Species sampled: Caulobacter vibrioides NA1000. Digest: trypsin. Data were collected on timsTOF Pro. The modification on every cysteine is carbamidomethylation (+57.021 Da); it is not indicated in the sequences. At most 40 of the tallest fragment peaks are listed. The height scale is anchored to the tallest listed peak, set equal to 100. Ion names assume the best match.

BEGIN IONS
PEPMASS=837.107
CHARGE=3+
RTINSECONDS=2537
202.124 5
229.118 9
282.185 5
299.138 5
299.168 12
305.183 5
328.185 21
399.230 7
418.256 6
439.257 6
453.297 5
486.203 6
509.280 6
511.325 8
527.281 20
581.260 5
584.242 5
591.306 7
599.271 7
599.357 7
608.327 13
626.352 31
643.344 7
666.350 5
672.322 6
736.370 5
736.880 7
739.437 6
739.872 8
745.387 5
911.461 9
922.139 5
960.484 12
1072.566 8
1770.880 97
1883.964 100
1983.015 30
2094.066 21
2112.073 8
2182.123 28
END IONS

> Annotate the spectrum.
229.118 b2, 305.183 y3, 328.185 b3, 399.230 b4, 486.203 int PAMGE, 509.280 b5-H2O, 527.281 b5, 591.306 y6-NH3, 608.327 y6, 626.352 b6, 643.344 y13++, 736.370 y15++, 739.437 b7, 745.387 y7, 1072.566 y10, 1770.880 y18, 1883.964 y19, 1983.015 y20, 2094.066 y21-NH3, 2182.123 y22

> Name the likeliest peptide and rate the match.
{"DLVAQVLPAMGEGGVIVDHTTTSAK": 0.99}

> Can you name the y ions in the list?
y3, y6, y7, y10, y13, y15, y18, y19, y20 and y22.

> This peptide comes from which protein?
3-hydroxyisobutyrate dehydrogenase (CCNA_01645, A0A0H3C9X7), residues 73 to 97.